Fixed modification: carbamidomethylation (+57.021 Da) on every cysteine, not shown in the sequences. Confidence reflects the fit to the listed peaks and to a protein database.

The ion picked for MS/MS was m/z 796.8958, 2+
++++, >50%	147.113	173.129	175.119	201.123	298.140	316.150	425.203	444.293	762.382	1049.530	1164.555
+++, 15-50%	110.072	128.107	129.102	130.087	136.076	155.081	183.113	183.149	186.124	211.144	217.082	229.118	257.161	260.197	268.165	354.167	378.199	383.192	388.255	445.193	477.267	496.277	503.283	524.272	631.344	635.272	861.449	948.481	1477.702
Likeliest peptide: VTDLDTSVMQDQLK
Est. probability: 0.99
Alternatives: none
PTMs: none; Precursor mass error: +0.4 ppm; Share of listed intensity explained: 56%; Backbone bonds with an ion: 12 of 13
Marked peaks: 129.102 y1-H2O+, 130.087 y1-NH3+, 147.113 y1+, 173.129 a2+, 183.113 b2-H2O+, 201.123 b2+, 217.082 TD internal, 229.118 DL internal, 260.197 y2+, 298.140 b3-H2O+, 316.150 b3+, 388.255 y3+, 445.193 TDLD internal, 503.283 y4+, 631.344 y5+, 762.382 y6+, 861.449 y7+, 948.481 y8+, 1049.530 y9+, 1164.555 y10+

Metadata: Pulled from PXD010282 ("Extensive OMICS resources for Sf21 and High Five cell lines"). Organisms in this study: Spodoptera frugiperda and Trichoplusia ni. Sample details: strain: Sf21; material: cells; extract: tryptic peptides, high pH reversed-phase prefractionated; method: MaxQuant Andromeda peak list, HCD FTMS. Peptides were generated by digestion with trypsin. Where isotope peaks gave a fragment's charge, it was converted to its singly charged m/z.